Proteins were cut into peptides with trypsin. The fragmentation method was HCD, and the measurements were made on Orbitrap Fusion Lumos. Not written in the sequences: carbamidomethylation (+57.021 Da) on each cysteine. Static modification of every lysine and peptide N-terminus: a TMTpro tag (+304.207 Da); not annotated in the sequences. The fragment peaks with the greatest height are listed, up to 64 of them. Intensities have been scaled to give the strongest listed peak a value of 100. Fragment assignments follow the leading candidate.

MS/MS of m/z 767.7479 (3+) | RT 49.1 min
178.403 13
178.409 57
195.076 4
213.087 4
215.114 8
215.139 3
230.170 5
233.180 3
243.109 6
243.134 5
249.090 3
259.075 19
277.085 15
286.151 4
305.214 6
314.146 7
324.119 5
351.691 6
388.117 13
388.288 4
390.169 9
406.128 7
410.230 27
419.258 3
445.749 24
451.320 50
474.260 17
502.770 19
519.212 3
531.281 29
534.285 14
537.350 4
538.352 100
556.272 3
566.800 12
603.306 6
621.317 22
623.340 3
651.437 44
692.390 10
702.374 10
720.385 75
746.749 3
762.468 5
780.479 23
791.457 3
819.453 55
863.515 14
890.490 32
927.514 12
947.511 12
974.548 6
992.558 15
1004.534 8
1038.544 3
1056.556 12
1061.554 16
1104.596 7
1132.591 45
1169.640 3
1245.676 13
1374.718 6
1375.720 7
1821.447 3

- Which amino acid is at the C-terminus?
  K, lysine.

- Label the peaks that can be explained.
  {"215.139": "internal-IE-CO", "243.109": "internal-AGGG", "243.134": "internal-IE", "249.090": "internal-EM[+15.9949]-CO", "259.075": "internal-EM[+15.9949]-H2O", "277.085": "internal-EM[+15.9949]", "305.214": "cleaved tag", "388.117": "internal-EM[+15.9949]E-H2O", "390.169": "internal-IEM[+15.9949]", "406.128": "internal-EM[+15.9949]E", "419.258": "b1+", "451.320": "y1+", "519.212": "internal-IEM[+15.9949]E", "534.285": "b2+", "538.352": "y2+", "603.306": "b3-H2O+", "621.317": "b3+", "651.437": "y3+", "692.390": "a4+", "702.374": "b4-H2O+", "720.385": "b4+", "762.468": "y4-H2O+", "780.479": "y4+", "791.457": "a5+", "819.453": "b5+", "863.515": "y5-CH4SO+", "890.490": "b6+", "927.514": "y5+", "947.511": "b7+", "992.558": "y6-CH4SO+", "1004.534": "b8+", "1038.544": "y6-H2O+", "1056.556": "y6+", "1061.554": "b9+", "1104.596": "a10+", "1132.591": "b10+", "1169.640": "y7+", "1245.676": "b11+", "1374.718": "b12+", "1375.720": "b12+ M+1"}

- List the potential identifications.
  NDSVVAGGGAIEM[+15.9949]ELSK (very high)

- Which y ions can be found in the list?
  y1, y2, y3, y4, y5, y6 and y7.

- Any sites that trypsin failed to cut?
  Missed sites: 0.